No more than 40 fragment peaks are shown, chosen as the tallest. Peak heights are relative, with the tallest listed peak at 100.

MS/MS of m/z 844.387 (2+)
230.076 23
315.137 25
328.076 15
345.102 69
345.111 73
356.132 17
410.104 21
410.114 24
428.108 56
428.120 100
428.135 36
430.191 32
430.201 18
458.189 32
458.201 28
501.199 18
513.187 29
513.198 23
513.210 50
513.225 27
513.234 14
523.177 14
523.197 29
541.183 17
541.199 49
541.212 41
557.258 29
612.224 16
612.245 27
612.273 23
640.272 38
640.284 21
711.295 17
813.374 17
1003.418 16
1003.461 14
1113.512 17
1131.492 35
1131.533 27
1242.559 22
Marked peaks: 1003.418 = y10 | 1131.492 = y11 +Q | 230.076 = b2 +DN | 345.102 = b3 +D | 458.189 = b4 +I | 557.258 = b5 +V | 813.374 = b8 +QGA | 315.137 = y3-H2O | 328.076 = b3-NH3 | 430.191 = a4
Putative peptide: DNDIVQGAEDQGIQGE, very likely
Matched intensity: 25%
Bond coverage: 6 of 15
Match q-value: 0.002
Protein's organism: Homo sapiens

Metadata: Derived from Homo sapiens. Sample conditions: run type: fraction series; strain: IHW09063; material: HLA-homozygous B lymphoblastoid cells; medium: RPMI with 15% fetal bovine serum and sodium pyruvate; extract: HLA-DQ-bound peptides (SPVL3 antibody affinity eluate); fraction: RP-HPLC fraction 18. The samples were not digested with a protease. The data come from TripleTOF 5600.